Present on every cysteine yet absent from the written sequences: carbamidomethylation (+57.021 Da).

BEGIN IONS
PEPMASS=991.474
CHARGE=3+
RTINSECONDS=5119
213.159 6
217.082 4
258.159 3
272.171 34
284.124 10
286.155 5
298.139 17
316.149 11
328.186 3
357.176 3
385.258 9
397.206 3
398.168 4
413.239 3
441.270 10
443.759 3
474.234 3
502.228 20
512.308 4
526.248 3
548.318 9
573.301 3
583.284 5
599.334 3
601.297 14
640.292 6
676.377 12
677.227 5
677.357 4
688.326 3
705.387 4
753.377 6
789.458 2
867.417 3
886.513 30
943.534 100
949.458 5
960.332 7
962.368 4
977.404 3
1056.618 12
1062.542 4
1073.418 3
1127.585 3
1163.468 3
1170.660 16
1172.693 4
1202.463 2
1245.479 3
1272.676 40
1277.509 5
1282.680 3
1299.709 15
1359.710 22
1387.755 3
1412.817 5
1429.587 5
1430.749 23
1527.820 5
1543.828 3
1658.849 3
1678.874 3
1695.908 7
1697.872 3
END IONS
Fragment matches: y2 +PR at 272.171, y3 +I at 385.258, y4 +Y at 548.318, y5 +Q at 676.377, y6 +I at 789.458, y7 +P at 886.513, y7²⁺ at 443.759, y8 +G at 943.534, y9 +I at 1056.618, y10 +N at 1170.660, y11 +E at 1299.709, y13 +DI at 1527.820, y15 +PA at 1695.908, b2 +DT at 217.082, b3 +V at 316.149, b4 +W at 502.228, b5 +V at 601.297, b6 +S at 688.326, b8 +CE at 977.404, b10 +GE at 1163.468, b11 +N at 1277.509, y11-NH3 at 1282.680, y15-NH3 at 1678.874, b3-H2O at 298.139, b5-H2O at 583.284, a4 at 474.234, a5 at 573.301, int VW-CO at 258.159, int PAD at 284.124, int VW at 286.155, int IEN at 357.176, int PADI at 397.206, int GENP at 398.168, int PADIE at 526.248, int PADIEN at 640.292
Top hit: DTVWVSCEGENPADIENIGPIQYIPR
Confidence: near certain, 99%
Explained intensity: 67% | Bond coverage: 19 of 25 | Organism: Nasonia vitripennis | Observed mass: 2971.400 Da

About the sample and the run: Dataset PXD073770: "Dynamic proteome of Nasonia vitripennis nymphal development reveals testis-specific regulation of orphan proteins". Organism of origin: Nasonia vitripennis. Proteins were digested with trypsin. Tandem mass spectra were obtained on Q Exactive HF.